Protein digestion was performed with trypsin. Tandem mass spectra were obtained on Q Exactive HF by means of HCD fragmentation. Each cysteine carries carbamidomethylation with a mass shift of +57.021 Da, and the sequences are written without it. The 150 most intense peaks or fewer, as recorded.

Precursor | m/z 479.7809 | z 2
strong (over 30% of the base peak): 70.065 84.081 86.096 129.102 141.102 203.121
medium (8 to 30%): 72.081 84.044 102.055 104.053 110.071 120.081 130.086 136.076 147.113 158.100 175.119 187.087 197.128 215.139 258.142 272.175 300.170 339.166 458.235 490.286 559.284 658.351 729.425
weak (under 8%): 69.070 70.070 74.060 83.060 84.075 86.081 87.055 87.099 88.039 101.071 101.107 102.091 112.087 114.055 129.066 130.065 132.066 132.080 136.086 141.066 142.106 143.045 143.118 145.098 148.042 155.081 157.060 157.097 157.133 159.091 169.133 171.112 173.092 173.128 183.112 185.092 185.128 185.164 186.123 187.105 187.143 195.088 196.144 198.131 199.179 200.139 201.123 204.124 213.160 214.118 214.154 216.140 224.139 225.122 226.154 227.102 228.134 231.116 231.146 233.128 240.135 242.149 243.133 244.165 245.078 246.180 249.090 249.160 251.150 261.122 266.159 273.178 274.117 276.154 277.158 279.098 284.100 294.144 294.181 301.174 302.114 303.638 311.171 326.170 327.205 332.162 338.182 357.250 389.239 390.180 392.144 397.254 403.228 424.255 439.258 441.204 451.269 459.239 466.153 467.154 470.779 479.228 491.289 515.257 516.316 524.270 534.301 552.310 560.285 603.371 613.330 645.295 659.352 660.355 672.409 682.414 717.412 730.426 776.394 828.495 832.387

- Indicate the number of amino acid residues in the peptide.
  It has 8 residues.

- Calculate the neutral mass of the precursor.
  957.547 Da, from (m/z − 1.00728) × 2.

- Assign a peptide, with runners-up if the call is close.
  - QLNITIEK (very strong, 99%)

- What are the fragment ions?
  Imm-T 74.060
Imm-E-H2O 84.044
Imm-K-NH3 84.081
Imm-L/I 86.096
Imm-N 87.055
Imm-L/I 13C 87.099
a1 101.071
Imm-K 101.107
Imm-E 102.055
y1-H2O 129.102
y1-NH3 130.086
y1 147.113
a2 214.154
b2-H2O 224.139
b2-NH3 225.122
b2 242.149
y2-H2O 258.142
y2 276.154
y2 13C 277.158
b3-H2O 338.182
b3-NH3 339.166
y3 389.239
b4-H2O 451.269
prec-H2O++ 470.779
y4 490.286
y4 13C 491.289
b5-H2O 552.310
y5 603.371
y6 717.412
Probable second peptide in the scan: MVGGVLVER [z=2] - y1 175.119, b2 231.116, y3 403.228, y4 516.316, y7 729.425, y8 828.495